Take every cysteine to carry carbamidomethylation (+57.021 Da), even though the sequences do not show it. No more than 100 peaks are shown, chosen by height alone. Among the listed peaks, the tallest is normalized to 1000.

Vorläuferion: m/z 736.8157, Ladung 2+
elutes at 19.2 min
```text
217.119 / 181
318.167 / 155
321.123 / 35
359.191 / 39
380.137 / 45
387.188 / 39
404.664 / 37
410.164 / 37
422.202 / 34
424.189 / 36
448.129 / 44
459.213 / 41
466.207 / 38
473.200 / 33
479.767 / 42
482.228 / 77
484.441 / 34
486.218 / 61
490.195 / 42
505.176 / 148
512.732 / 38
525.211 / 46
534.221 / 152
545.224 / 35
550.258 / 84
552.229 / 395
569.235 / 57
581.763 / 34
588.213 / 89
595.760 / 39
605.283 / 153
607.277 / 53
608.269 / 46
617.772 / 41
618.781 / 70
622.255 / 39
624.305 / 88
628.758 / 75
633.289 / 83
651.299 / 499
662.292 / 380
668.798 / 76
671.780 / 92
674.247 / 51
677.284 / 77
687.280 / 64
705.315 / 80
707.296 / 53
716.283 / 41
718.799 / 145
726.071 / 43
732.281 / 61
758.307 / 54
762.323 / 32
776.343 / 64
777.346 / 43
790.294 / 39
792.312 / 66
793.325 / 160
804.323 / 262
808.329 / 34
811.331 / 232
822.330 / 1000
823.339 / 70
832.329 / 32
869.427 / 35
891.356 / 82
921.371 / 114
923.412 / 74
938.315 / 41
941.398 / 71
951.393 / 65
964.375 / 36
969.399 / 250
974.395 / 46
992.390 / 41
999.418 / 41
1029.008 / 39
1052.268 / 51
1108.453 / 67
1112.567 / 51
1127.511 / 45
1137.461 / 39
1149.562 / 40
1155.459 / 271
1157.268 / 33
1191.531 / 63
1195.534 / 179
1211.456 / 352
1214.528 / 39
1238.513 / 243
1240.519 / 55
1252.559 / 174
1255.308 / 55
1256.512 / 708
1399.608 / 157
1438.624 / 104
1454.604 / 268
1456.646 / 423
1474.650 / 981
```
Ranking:
1. TYTDAVCGTGETPT	99%
Modified residues: only the fixed ones
Bond coverage: 7 of 13
Observed mass: 1471.617 Da
Order not fixed by the main ion series: T1-A5, G10-E11, P13-T14
Ion assignments: 217.119: y2, 318.167: y3, 605.283: y6, 662.292: y7, 822.330: y8, 552.229: b5, 651.299: b6, 811.331: b7, 969.399: b9, 1155.459: b11, 1256.512: b12, 486.218: y5-H2O, 804.323: y8-H2O, 534.221: b5-H2O, 633.289: b6-H2O, 793.325: b7-H2O, 951.393: b9-H2O, 1137.461: b11-H2O, 1238.513: b12-H2O, 941.398: a9, 387.188: int(TDAV), 823.339: y8 iso1

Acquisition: Organism of origin: Phytophthora nicotianae. Sample conditions: material: zoospore cell body membrane fraction; time: zoospore stage; medium: V8 liquid medium, then 2% water agar for 7 days, zoospores released in water; extract: membrane-enriched (Mem-PER), SDS-PAGE gel band in-gel tryptic digest. Proteins were cut into peptides with trypsin. Which instrument? timsTOF Pro.